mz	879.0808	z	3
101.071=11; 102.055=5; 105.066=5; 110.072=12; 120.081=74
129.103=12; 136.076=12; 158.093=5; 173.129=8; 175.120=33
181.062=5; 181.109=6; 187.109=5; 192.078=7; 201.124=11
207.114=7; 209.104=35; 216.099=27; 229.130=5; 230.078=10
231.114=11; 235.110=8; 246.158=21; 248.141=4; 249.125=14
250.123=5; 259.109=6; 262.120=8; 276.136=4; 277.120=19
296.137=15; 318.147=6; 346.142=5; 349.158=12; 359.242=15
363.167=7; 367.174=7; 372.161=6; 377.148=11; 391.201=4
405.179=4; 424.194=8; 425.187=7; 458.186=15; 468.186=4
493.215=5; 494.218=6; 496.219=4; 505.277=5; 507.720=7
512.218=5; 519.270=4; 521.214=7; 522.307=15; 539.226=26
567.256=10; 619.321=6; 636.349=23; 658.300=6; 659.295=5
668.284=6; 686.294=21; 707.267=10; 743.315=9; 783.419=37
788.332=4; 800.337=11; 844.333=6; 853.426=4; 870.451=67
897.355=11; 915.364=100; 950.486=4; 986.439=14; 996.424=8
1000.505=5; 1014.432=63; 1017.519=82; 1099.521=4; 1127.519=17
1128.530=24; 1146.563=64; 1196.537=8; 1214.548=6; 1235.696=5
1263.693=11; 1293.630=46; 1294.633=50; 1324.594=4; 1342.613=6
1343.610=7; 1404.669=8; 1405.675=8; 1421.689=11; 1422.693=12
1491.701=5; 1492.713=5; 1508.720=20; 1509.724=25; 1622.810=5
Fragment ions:
y1 +R	175.120
y2 +A	246.158
y3 +L	359.242
y4 +Y	522.307
y5 +N	636.349
y6 +F	783.419
y7 +S	870.451
y8 +F	1017.519
y9 +E	1146.563
y10 +F	1293.630
y11 +Q	1421.689
y12 +S	1508.720
b2 +AH	209.104
b3 +S	296.137
b4 +A	367.174
b5 +G	424.194
b6 +D	539.226
b7 +F	686.294
b8 +G	743.315
b8^2	372.161
b9 +G	800.337
b10 +D	915.364
b10^2	458.186
b11 +V	1014.432
b11^2	507.720
b12 +L	1127.519
b13 +S	1214.548
b14 +Q	1342.613
y1-NH3	158.093
y2-NH3	229.130
y4-NH3	505.277
y5-NH3	619.321
y7-NH3	853.426
y11-NH3	1404.669
y12-NH3	1491.701
b6-H2O	521.214
b7-H2O	668.284
b10-H2O	897.355
b11-H2O	996.424
b13-H2O	1196.537
b14-H2O	1324.594
a2	181.109
a7	658.300
a11	986.439
a12	1099.521
int LS-CO	173.129
int LS	201.124
int FS-CO	207.114
int SQ	216.099
int GGD	230.078
int FS	235.110
int QF-CO	248.141
int FE-CO	249.125
int FE-H2O	259.109
int FN	262.120
int QF	276.136
int FE	277.120
int SQF	363.167
int GDFG	377.148
int NYL	391.201
int QFE	405.179
int FNY	425.187
int FSFN	496.219
int SFNY	512.218
imm. Q	101.071
imm. E	102.055
imm. H	110.072
imm. F	120.081
imm. Y	136.076
b12 13C	1128.530
y10 13C	1294.633
b14 13C	1343.610
y11-NH3 13C	1405.675
y11 13C	1422.693
y12-NH3 13C	1492.713
y12 13C	1509.724
Sequence: AHSAGDFGGDVLSQFEFSFNYLAR
Confidence: 99%
Error: +2.5 ppm; Explained intensity: 89%; Backbone bonds with an ion: 22 of 23; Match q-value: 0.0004; Protein match: Phosphatidylinositol-glycan-specific phospholipase D (GPLD1, A0A6J2DMD4); Species: Zalophus californianus; Observed mass: 2634.221 Da; Order taken from the database: A1-H2

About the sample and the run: Species sampled: Zalophus californianus. Recorded for this sample: material: plasma, undepleted. Proteins were digested with trypsin. The measurements were made on Orbitrap Fusion Lumos.